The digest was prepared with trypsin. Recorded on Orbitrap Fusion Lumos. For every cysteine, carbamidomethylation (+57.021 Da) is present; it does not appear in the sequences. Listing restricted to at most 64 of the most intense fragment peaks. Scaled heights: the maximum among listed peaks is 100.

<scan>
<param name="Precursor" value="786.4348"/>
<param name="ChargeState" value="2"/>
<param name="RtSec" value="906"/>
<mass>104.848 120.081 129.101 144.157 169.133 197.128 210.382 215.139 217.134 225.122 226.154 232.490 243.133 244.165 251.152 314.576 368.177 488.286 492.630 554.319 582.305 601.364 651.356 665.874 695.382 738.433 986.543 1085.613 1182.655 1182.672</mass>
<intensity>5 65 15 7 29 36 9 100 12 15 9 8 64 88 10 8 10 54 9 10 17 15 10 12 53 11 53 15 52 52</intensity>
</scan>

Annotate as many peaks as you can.
244.165: y2 +PK
488.286: y4 +PF
601.364: y5 +L
738.433: y6 +H
986.543: y8 +FT
1085.613: y9 +V
1182.672: y10 +P
243.133: b2 +EL
129.101: y1-H2O
226.154: y2-H2O
225.122: b2-H2O
215.139: a2
169.133: PV-CO internal
197.128: PV internal
582.305: PVFTH internal
695.382: PVFTHL internal
120.081: Imm-F

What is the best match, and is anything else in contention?
ELFPVFTHLPFPK
Posterior probability: 99%